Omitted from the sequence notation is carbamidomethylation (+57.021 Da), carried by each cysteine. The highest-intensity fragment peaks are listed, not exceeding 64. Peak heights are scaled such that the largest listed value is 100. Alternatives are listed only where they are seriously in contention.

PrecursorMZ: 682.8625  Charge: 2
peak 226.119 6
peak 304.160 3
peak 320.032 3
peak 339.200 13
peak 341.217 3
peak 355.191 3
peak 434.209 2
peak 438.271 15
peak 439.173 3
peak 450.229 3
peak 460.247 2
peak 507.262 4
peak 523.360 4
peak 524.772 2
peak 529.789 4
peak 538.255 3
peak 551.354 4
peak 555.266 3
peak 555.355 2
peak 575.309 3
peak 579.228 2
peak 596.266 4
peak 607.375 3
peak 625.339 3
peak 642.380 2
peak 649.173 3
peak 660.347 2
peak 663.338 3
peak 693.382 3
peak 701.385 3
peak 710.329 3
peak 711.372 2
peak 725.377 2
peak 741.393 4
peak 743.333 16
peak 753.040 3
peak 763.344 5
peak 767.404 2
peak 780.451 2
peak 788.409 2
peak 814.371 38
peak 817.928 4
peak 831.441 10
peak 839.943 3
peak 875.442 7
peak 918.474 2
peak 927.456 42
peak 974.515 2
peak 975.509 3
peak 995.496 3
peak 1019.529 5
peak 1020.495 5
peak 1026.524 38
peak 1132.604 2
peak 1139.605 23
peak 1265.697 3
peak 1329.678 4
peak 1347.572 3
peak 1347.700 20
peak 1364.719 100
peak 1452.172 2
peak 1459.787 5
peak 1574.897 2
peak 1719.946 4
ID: PQIVIAFYEER
Posterior probability: 0.99
Modifications: none | Formula: C64H97N15O18 | Precursor error: -2.3 ppm | Explained intensity: 63% | Cleavages seen: 7 of 10 | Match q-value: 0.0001 | Neutral mass: 1363.710 Da
Identified fragments:
peak 226.119 6 [b2]
peak 304.160 3 [y2]
peak 320.032 3 [none]
peak 339.200 13 [b3]
peak 341.217 3 [int. QIV]
peak 355.191 3 [none]
peak 434.209 2 [none]
peak 438.271 15 [b4]
peak 439.173 3 [none]
peak 450.229 3 [none]
peak 460.247 2 [none]
peak 507.262 4 [none]
peak 523.360 4 [a5]
peak 524.772 2 [none]
peak 529.789 4 [none]
peak 538.255 3 [none]
peak 551.354 4 [b5]
peak 555.266 3 [none]
peak 555.355 2 [none]
peak 575.309 3 [none]
peak 579.228 2 [none]
peak 596.266 4 [y4]
peak 607.375 3 [none]
peak 625.339 3 [none]
peak 642.380 2 [none]
peak 649.173 3 [none]
peak 660.347 2 [none]
peak 663.338 3 [none]
peak 693.382 3 [none]
peak 701.385 3 [none]
peak 710.329 3 [none]
peak 711.372 2 [none]
peak 725.377 2 [none]
peak 741.393 4 [none]
peak 743.333 16 [y5]
peak 753.040 3 [none]
peak 763.344 5 [none]
peak 767.404 2 [none]
peak 780.451 2 [none]
peak 788.409 2 [none]
peak 814.371 38 [y6]
peak 817.928 4 [none]
peak 831.441 10 [none]
peak 839.943 3 [none]
peak 875.442 7 [none]
peak 918.474 2 [none]
peak 927.456 42 [y7]
peak 974.515 2 [none]
peak 975.509 3 [none]
peak 995.496 3 [none]
peak 1019.529 5 [none]
peak 1020.495 5 [none]
peak 1026.524 38 [y8]
peak 1132.604 2 [none]
peak 1139.605 23 [y9]
peak 1265.697 3 [none]
peak 1329.678 4 [none]
peak 1347.572 3 [none]
peak 1347.700 20 [none]
peak 1364.719 100 [precursor]
peak 1452.172 2 [none]
peak 1459.787 5 [none]
peak 1574.897 2 [none]
peak 1719.946 4 [none]

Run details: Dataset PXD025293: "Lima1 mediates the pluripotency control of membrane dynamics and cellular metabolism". Sample: Mus musculus. Conditions of this sample: treatment: proximity-dependent biotinylation of Lima1 interactors; extract: anti-biotin antibody enrichment of biotinylated peptides. Enzyme used for proteolysis: trypsin. Acquisition instrument: timsTOF Pro. These are deconvoluted peaks, so an ion of higher charge, the precursor included, can appear at its 1+ m/z.